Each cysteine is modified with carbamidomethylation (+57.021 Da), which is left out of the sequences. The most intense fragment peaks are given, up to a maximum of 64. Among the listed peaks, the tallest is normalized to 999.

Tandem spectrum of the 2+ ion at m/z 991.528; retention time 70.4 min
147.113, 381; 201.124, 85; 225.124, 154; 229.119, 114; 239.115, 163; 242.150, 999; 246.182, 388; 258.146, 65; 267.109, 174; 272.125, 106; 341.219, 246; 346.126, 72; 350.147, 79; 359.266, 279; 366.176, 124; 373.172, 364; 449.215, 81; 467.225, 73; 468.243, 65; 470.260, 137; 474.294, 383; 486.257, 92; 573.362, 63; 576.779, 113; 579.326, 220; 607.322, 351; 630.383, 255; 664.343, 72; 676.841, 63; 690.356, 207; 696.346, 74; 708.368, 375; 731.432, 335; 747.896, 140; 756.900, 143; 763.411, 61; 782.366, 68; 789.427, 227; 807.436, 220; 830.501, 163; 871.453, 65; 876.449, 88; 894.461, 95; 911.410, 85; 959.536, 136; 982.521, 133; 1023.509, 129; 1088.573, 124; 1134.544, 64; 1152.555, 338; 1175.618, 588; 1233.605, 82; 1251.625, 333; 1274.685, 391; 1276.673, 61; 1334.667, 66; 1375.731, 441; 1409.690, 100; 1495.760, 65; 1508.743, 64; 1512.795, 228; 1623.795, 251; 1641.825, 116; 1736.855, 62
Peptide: LQVEHTVSEEVTGVDLVK, probability 99%
Mods: none
Chemical formula: C86H144N22O31
Calculated monoisotopic mass: 1981.0368 Da
Matched intensity: 94%
Bonds covered: 16 of 17
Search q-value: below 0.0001
Protein: pyruvate carboxylase (BN1205_032410, V4YQK1)
Species: Toxoplasma gondii
Precursor neutral mass: 1981.041 Da
Stretches of unproven order: L1-Q2
Marked peaks:
mz,ion
147.113,y1
201.124,int TV
225.124,b2-NH3
229.119,int VE
239.115,int HT
242.150,b2
246.182,y2
258.146,int VTG
267.109,int EH
272.125,int GVD
341.219,b3
346.126,int SEE
359.266,y3
366.176,int VEH
373.172,int TGVD
467.225,int VEHT
470.260,b4
474.294,y4
573.362,y5
576.779,b10++
579.326,a5
607.322,b5
630.383,y6
676.841,b12++
690.356,b6-H2O
696.346,b13-H2O++
708.368,b6
731.432,y7
747.896,y14-H2O++
756.900,y14++
789.427,b7-H2O
807.436,b7
830.501,y8
876.449,b8-H2O
894.461,b8
959.536,y9
982.521,p-H2O++
1023.509,b9
1088.573,y10
1134.544,b10-H2O
1152.555,b10
1175.618,y11
1233.605,b11-H2O
1251.625,b11
1274.685,y12
1334.667,b12-H2O
1375.731,y13
1409.690,b13
1495.760,y14-NH3
1508.743,b14
1512.795,y14
1623.795,b15
1641.825,y15
1736.855,b16

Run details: The material is from Toxoplasma gondii RH. Recorded for this sample: strain: RH; material: tachyzoites (purified from human foreskin fibroblasts); treatment: biotin 160 µM; time: 18 h; medium: D10 medium on human foreskin fibroblasts; extract: streptavidin pull-down of biotinylated proteins, on-bead trypsin digest. Protein cleavage by trypsin. MS/MS acquired on Q Exactive.